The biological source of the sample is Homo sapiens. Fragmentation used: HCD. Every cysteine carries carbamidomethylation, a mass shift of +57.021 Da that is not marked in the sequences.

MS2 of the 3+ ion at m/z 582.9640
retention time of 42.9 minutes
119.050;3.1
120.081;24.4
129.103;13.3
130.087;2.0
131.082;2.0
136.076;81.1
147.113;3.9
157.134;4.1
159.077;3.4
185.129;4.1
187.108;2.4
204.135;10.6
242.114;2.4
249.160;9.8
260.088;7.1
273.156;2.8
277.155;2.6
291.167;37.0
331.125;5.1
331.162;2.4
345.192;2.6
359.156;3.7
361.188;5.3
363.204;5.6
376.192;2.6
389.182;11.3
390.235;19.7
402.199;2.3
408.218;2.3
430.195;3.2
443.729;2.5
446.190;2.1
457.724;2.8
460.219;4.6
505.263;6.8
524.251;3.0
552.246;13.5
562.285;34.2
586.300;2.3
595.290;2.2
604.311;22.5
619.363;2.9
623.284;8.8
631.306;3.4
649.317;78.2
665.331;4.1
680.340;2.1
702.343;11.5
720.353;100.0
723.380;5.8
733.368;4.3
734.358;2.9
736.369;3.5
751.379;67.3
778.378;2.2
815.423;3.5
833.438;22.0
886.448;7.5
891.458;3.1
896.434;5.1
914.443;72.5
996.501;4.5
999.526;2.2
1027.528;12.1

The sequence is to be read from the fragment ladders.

The neutral mass of the precursor (m/z 582.9640, 3+) is 1745.870 Da.

y fragments, read from the C-terminus, starting with one water and one proton (19.018):
y1 147.113: +128.095 = K
y2 204.135: +57.022 = G
y3 291.167: +87.032 = S
y4 390.235: +99.068 = V
y5 505.263: +115.028 = D
y6 562.285: +57.022 = G
y7 649.317: +87.032 = S
y8 720.353: +71.036 = A
y9 833.438: +113.085 = L/I
y10 996.501: +163.063 = Y
Last y -> MH+ (whole peptide): 750.38 = a stretch that the mass alone does not identify

b ladder, starting at 1.007 for a proton, read from the N-terminus:
b? 363.204: +362.197 = a stretch that the mass alone does not identify
b? 604.311: +241.107 = a stretch that the mass alone does not identify
b? 751.379: +147.068 = F
b? 914.443: +163.064 = Y
b? 1027.528: +113.085 = L/I

From these steps alone: {362.197}{241.107}FYLASGDVSGK. I and L are not distinguished.

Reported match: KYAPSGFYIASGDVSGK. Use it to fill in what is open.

362.197 = KYA (calculated 362.195)
241.107 = PSG (calculated 241.106)
The whole peptide comes to 1745.862 Da, against 1745.870 measured.

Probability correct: 99%
Assignments: 120.08 = imm F; 129.10 = y1-H2O+; 130.09 = y1-NH3+; 131.08 = internal-AS-CO; 136.08 = imm Y; 147.11 = y1+; 157.13 = internal-IA-CO; 159.08 = internal-AS; 185.13 = internal-IA; 187.11 = y2-NH3+; 204.14 = y2+; 242.11 = internal-PSG; 249.16 = internal-YI-CO; 260.09 = internal-SGD; 273.16 = y3-H2O+; 277.16 = internal-YI; 291.17 = y3+; 331.13 = internal-ASGD; 345.19 = b3-H2O+; 359.16 = internal-SGDV; 363.20 = b3+; 376.19 = b7++; 389.18 = internal-PSGF; 390.24 = y4+; 408.22 = y9-H2O++; 457.72 = b8++; 505.26 = y5+; 552.25 = internal-PSGFY; 562.29 = y6+; 586.30 = b6-H2O+; 604.31 = b6+; 631.31 = y7-H2O+; 649.32 = y7+; 665.33 = internal-PSGFYI; 702.34 = y8-H2O+; 720.35 = y8+; 723.38 = a7+; 733.37 = b7-H2O+; 734.36 = b7-NH3+; 751.38 = b7+; 815.42 = y9-H2O+; 833.44 = y9+; 886.45 = a8+; 896.43 = b8-H2O+; 914.44 = b8+; 996.50 = y10+; 999.53 = a9+; 1027.53 = b9+